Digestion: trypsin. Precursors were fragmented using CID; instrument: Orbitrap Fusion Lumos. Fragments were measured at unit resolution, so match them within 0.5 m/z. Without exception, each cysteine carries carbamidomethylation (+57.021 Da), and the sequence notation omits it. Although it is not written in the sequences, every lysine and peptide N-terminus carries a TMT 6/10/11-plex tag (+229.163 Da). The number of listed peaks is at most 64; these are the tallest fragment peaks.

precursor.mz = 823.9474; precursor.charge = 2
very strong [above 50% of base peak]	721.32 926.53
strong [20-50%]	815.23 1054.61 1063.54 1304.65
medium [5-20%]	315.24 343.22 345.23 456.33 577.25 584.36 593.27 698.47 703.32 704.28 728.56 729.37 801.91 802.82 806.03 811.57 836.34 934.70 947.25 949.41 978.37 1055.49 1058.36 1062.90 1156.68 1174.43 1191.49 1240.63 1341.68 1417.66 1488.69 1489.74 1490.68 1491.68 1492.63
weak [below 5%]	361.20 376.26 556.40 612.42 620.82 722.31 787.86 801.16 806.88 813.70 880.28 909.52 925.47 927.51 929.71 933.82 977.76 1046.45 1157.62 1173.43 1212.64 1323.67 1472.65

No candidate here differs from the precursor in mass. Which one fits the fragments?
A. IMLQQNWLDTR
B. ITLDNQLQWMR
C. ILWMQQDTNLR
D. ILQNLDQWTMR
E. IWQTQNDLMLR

D fits best. Compare the matched b and y ions: 5 for A, 4 for B, 5 for C, 18 for D and 3 for E.

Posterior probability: 0.99
Peak identities: 315.24 [a1], 343.22 [b1], 361.20 [y5^2], 456.33 [b2], 556.40 [a3], 584.36 [b3], 593.27 [y4], 698.47 [b4], 703.32 [y5-H2O], 721.32 [y5], 722.31 [y5 iso1], 811.57 [b5], 815.23 [precursor-H2O^2], 836.34 [y6], 909.52 [b6-NH3], 926.53 [b6], 927.51 [b6 iso1], 949.41 [y7], 1046.45 [y8-NH3], 1054.61 [b7], 1055.49 [b7 iso1], 1063.54 [y8], 1174.43 [y9-NH3], 1191.49 [y9], 1212.64 [a8], 1240.63 [b8], 1304.65 [y10], 1323.67 [b9-H2O], 1341.68 [b9], 1472.65 [b10]